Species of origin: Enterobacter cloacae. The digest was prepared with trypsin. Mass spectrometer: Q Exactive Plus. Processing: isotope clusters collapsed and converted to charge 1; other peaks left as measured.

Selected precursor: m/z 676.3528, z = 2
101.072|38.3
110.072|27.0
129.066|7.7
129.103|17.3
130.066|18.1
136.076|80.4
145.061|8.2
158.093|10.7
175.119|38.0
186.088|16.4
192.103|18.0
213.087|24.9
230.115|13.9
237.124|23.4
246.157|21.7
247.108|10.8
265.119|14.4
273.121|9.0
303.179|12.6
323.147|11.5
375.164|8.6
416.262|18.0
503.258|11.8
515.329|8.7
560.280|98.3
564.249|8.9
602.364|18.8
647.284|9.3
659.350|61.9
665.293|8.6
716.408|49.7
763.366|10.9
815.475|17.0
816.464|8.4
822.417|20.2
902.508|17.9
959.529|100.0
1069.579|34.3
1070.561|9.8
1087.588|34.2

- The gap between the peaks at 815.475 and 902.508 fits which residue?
  The gap is 87.033, which matches serine (S), residue mass 87.032.

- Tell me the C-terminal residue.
  R (arginine).

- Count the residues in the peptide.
  12 residues in total.

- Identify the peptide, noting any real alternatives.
  YTQGSVNSVIQR (0.99)

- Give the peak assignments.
  - 101.07: immonium Q
- 136.08: immonium Y
- 145.06: int GS
- 158.09: y1-NH3
- 175.12: y1
- 186.09: int QG
- 230.12: int TQ
- 237.12: a2
- 247.11: b2-H2O
- 265.12: b2
- 273.12: int QGS
- 303.18: y2
- 375.16: b3-H2O
- 416.26: y3
- 515.33: y4
- 602.36: y5
- 716.41: y6
- 815.48: y7
- 902.51: y8
- 959.53: y9
- 1069.58: y10-H2O
- 1070.56: y10-NH3
- 1087.59: y10